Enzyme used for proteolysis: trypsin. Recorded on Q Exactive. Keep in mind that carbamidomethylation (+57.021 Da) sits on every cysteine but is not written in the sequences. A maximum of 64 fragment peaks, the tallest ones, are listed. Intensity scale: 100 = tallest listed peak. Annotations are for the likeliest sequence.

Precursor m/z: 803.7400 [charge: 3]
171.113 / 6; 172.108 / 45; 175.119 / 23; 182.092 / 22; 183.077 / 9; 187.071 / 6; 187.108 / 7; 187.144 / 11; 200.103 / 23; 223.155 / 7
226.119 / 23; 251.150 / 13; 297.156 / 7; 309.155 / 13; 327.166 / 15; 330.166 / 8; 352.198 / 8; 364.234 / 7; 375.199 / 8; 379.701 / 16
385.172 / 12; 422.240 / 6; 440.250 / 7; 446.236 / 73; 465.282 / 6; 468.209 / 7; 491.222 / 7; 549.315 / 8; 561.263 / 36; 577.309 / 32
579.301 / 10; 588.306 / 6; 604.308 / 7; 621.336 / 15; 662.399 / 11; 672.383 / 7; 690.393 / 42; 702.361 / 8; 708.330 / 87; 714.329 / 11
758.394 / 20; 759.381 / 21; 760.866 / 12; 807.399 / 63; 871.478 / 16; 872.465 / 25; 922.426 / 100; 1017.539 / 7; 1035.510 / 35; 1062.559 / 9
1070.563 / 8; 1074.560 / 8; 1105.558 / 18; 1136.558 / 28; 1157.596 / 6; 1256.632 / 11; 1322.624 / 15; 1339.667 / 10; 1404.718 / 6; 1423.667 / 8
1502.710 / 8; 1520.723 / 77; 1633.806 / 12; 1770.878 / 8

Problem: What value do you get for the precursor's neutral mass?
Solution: Result 2408.198 Da; calc: (m/z − 1.00728) × 3.

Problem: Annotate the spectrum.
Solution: 175.12 -> y1 +R, 375.20 -> y3 +AE, 446.24 -> y4 +A, 561.26 -> y5 +D, 708.33 -> y6 +F, 807.40 -> y7 +V, 922.43 -> y8 +D, 1035.51 -> y9 +L, 1136.56 -> y10 +T, 1322.62 -> y12 +GE, 1423.67 -> y13 +T, 1520.72 -> y14 +P, 760.87 -> y14²⁺, 1633.81 -> y15 +L, 1770.88 -> y16 +H, 1105.56 -> y20²⁺, 200.10 -> b2 +QA, 297.16 -> b3 +P, 1502.71 -> y14-H2O, 182.09 -> b2-H2O, 183.08 -> b2-NH3, 621.34 -> b6-H2O, 758.39 -> b7-H2O, 759.38 -> b7-NH3, 379.70 -> b7-H2O²⁺, 871.48 -> b8-H2O, 872.47 -> b8-NH3, 1070.56 -> b10-NH3, 1256.63 -> b12-NH3, 172.11 -> a2, 187.07 -> internal-GE, 223.16 -> internal-IH-CO, 226.12 -> internal-PQ, 251.15 -> internal-IH, 309.16 -> internal-PQT-H2O, 327.17 -> internal-PQT, 330.17 -> internal-TLD, 352.20 -> internal-TIH, 364.23 -> internal-IHL, 385.17 -> internal-PTGE, 440.25 -> internal-PQTI, 465.28 -> internal-TIHL, 577.31 -> internal-PQTIH, 690.39 -> internal-PQTIHL

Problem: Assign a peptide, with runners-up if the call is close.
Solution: QAPQTIHLPTGETLDVFDAAER
Match confidence: almost certain, 99%

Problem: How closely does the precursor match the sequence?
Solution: Since the calculated m/z is 803.7397, the error works out to +0.4 ppm.

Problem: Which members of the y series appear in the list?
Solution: y1, y3, y4, y5, y6, y7, y8, y9, y10, y12, y13, y14, y15, y16 and y20.

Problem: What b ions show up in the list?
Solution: b2 and b3.

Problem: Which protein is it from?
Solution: Cytoplasmic aconitate hydratase (A0A8C4E7S4), residues 753 to 774 (other genes whose proteins hold it: 5).